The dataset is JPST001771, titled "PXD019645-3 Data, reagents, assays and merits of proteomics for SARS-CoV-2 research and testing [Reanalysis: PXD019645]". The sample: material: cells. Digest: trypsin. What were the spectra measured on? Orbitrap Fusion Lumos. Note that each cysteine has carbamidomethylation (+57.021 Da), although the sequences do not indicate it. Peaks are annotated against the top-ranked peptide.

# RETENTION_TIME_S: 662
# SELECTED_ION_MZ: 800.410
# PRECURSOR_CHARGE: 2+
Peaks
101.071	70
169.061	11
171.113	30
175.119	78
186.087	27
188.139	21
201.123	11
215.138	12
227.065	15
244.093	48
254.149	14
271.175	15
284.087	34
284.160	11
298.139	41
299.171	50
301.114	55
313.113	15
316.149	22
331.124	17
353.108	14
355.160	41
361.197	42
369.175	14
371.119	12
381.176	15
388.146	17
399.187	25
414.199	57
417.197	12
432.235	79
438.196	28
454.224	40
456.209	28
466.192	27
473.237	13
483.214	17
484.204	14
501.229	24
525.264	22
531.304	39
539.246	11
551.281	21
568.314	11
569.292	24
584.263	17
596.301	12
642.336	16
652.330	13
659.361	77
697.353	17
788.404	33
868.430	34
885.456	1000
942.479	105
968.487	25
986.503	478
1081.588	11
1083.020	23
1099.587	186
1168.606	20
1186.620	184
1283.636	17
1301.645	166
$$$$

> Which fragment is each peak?
y1 +R (175.119), y2 +W (361.197), y3 +A (432.235), y4 +V (531.304), y5 +Q (659.361), y6 +E (788.404), y7 +P (885.456), y8 +T (986.503), y9 +L (1099.587), y10 +S (1186.620), y11 +D (1301.645), b2 +LG (171.113), b3 +Q (299.171), b4 +D (414.199), b5 +S (501.229), y5-NH3 (642.336), y7-NH3 (868.430), y8-H2O (968.487), y11-H2O (1283.636), b5-H2O (483.214), b5-NH3 (484.204), b6-H2O (596.301), b7-H2O (697.353), a3 (271.175), a5 (473.237), internal GQ (186.087), internal SL (201.123), internal LT (215.138), internal QD (244.093), internal DSL-H2O (298.139), internal GQD (301.114), internal QDS-H2O (313.113), internal DSL (316.149), internal QDS (331.124), internal PEQ (355.160), internal GQDS (388.146), internal DSLT (417.197), internal TPEQ (456.209), internal PEQVA (525.264), immonium Q (101.071)

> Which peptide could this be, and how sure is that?
LGQDSLTPEQVAWR
Match confidence: very high, 99%

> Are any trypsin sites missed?
None present.